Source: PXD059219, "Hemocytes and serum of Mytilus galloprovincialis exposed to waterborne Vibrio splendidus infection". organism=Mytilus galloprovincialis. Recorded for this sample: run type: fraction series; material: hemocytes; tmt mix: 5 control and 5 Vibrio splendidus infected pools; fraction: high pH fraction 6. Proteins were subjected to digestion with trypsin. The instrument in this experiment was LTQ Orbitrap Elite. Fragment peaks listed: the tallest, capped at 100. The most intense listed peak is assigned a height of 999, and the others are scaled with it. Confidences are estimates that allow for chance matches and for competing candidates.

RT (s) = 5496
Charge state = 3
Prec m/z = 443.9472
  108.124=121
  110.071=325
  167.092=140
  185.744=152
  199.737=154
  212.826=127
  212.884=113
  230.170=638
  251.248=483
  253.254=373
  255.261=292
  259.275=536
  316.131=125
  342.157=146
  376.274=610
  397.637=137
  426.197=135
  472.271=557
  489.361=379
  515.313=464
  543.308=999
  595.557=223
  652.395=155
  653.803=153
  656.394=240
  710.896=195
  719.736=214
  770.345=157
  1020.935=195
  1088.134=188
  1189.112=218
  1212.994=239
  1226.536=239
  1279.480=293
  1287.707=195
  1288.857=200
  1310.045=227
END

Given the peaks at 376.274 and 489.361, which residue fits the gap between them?
The residue matching the gap of 113.087 is leucine or isoleucine (L/I), residue mass 113.084.

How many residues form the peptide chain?
10 residues.

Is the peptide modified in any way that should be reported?
Yes. Mods: a TMT 6/10/11-plex tag on the N-terminus and a TMT 6/10/11-plex tag on K10.

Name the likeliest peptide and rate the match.
[TMT6plex]-AGGGALNALK[TMT6plex] (confident, 99%)

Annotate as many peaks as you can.
y1 376.274
y2 489.361
y9^2+ 515.313
b4 472.271
b5 543.308
b6 656.394
tag ion 230.170

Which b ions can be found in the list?
b4, b5 and b6.

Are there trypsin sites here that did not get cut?
None present.

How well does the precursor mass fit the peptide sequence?
Theory gives m/z 443.9467; the error is then +1.2 ppm.

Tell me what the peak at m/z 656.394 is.
Peak m/z 656.394 -> b6: the first 6 residues (AGGGAL), charge 1+.